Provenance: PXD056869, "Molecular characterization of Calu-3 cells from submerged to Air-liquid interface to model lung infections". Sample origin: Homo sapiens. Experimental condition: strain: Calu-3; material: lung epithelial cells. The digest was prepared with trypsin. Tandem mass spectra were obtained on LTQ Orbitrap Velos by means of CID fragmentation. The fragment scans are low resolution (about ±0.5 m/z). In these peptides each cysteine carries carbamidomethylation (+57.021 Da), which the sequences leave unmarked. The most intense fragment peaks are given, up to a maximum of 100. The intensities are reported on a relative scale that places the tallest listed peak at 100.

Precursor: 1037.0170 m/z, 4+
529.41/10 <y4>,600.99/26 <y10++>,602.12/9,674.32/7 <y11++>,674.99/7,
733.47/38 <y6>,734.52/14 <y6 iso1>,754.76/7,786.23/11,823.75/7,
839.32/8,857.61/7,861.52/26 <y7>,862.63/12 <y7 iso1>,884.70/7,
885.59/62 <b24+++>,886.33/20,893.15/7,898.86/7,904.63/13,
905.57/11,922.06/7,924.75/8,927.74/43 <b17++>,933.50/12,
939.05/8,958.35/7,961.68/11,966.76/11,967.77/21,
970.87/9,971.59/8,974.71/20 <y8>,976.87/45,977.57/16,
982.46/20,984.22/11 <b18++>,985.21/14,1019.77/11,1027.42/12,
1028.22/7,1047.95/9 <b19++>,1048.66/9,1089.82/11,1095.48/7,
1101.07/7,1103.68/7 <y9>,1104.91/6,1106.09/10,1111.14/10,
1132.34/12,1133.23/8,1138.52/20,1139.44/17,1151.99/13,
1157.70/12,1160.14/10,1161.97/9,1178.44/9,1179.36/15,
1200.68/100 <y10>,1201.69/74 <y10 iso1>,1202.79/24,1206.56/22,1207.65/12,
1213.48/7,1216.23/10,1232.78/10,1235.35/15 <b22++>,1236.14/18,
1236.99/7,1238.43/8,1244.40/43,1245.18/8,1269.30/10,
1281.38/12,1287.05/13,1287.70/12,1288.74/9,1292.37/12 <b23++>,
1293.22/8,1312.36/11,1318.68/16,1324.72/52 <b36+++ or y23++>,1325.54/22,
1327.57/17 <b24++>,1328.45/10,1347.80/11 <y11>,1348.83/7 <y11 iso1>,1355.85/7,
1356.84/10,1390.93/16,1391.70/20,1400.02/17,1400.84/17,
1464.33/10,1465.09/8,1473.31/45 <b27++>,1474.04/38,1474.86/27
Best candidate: MVSSCLDAHTGISHEDLIQNFLNAGSFPEIQGFLQLR, confident, 99%
PTMs: only the fixed ones
Error: +5.8 ppm
Intensity explained: 38%
Cleavages seen: 13 of 36
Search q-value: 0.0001
Protein: Growth factor receptor-bound protein 7 (GRB7, Q14451)
Residues: 203-239
Precursor neutral mass: 4144.039 Da
Order taken from the database: M1-L17, N20-L22, G25-S26, G32-F33, L34-R37